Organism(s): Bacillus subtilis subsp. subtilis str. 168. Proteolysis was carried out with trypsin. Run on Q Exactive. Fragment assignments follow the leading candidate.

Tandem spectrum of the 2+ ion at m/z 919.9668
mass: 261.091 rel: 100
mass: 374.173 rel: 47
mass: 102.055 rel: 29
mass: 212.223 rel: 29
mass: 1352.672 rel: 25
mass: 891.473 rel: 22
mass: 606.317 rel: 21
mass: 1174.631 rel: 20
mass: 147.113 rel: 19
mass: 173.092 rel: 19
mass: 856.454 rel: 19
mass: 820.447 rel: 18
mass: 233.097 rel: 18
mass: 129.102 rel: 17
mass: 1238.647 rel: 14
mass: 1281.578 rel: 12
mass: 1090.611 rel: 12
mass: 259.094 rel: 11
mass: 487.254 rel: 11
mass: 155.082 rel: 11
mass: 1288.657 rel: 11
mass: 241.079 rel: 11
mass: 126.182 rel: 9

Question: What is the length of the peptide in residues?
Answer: Residues: 16.

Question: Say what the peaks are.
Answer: 261.09 b2 | 374.17 b3 | 102.06 imm(E) | 1352.67 y12 | 891.47 y8 | 606.32 y5 | 1174.63 y11-CH4SO | 147.11 y1 | 173.09 internal AT | 820.45 y7 | 233.10 a2 | 129.10 y1-H2O | 1238.65 y11 | 487.25 b4 | 155.08 internal AT-H2O

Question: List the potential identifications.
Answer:
1. MEILNSM(ox)LATLSESRK - firm

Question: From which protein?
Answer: Polyribonucleotide nucleotidyltransferase (pnp, P50849), residues 532 to 547.

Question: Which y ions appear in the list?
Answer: y1, y5, y7, y8, y11 and y12.

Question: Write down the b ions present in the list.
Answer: b2, b3 and b4.

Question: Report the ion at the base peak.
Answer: m/z 261.091 = b2; the first 2 residues (ME), charge 1+.